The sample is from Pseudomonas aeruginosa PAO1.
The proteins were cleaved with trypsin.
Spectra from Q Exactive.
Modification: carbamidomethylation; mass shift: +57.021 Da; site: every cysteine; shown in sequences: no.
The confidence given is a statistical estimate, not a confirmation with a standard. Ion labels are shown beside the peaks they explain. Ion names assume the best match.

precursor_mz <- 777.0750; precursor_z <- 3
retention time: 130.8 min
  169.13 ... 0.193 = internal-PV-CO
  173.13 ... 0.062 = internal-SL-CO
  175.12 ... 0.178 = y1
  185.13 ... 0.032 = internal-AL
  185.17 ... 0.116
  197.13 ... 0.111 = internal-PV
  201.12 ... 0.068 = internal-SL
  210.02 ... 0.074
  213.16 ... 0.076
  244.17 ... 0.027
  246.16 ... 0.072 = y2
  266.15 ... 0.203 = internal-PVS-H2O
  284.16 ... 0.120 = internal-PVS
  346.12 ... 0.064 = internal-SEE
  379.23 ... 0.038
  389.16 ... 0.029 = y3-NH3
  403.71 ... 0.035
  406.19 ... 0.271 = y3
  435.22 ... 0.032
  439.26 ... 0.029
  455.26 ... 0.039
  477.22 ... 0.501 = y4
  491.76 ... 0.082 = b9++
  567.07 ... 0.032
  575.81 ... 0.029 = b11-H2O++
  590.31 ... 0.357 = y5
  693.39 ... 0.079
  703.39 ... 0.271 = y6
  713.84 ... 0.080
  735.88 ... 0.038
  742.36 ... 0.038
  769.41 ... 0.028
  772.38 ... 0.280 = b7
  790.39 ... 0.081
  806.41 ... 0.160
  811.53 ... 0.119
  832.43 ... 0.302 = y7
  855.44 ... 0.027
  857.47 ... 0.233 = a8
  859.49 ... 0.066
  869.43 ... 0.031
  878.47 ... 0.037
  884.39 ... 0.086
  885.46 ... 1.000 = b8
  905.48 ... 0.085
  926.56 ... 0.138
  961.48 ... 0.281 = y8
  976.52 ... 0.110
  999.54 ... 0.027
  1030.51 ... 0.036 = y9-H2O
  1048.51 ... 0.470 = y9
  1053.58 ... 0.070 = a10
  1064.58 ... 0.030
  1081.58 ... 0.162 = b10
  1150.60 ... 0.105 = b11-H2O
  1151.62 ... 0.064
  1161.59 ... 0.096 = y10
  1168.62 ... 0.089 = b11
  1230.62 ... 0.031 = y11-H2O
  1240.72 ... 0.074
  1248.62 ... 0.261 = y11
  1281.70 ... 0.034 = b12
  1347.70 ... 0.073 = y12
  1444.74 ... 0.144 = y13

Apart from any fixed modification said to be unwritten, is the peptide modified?
No, none to report.

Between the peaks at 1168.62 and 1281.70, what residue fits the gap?
The difference is 113.08, which corresponds to leucine or isoleucine (L/I), residue mass 113.08.

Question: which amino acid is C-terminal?
R, arginine.

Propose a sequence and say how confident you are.
GQRLDMALPVSLSEELLACAR (0.99)
Apparently also in the isolation window: GHILEGQAVALSNIDPVIELIK (3+, m/z 777.11): b8 806.41, y7 811.53, b9 905.48, y8 926.56, b10 976.52, y11 1240.72